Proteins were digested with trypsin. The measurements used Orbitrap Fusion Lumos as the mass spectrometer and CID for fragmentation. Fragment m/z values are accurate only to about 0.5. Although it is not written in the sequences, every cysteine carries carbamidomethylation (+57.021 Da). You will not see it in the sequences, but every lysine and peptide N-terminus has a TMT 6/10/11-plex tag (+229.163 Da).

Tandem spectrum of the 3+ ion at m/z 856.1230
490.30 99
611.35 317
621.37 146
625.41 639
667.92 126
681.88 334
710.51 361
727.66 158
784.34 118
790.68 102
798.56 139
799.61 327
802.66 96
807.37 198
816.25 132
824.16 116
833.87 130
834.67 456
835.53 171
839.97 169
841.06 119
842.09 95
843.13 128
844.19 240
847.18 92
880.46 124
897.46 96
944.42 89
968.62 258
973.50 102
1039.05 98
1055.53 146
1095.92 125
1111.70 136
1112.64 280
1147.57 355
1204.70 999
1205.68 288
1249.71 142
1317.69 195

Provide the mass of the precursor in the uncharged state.
Mass (neutral) 2565.347 Da, computed as (m/z − 1.00728) × 3.

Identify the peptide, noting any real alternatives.
GLVNNAGISGHLGPNEWMNK - 99%

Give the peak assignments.
490.30: y2
621.37: y3
625.41: b11^2
681.88: b12^2
710.51: b13^2
798.56: b6
799.61: y12^2
807.37: y4
816.25: b15^2
880.46: b16^2
968.62: b8
973.50: b17^2
1039.05: b18^2
1055.53: b9
1095.92: b19^2
1112.64: b10
1147.57: y7
1204.70: y8
1205.68: y8 isotope
1249.71: b11
1317.69: y9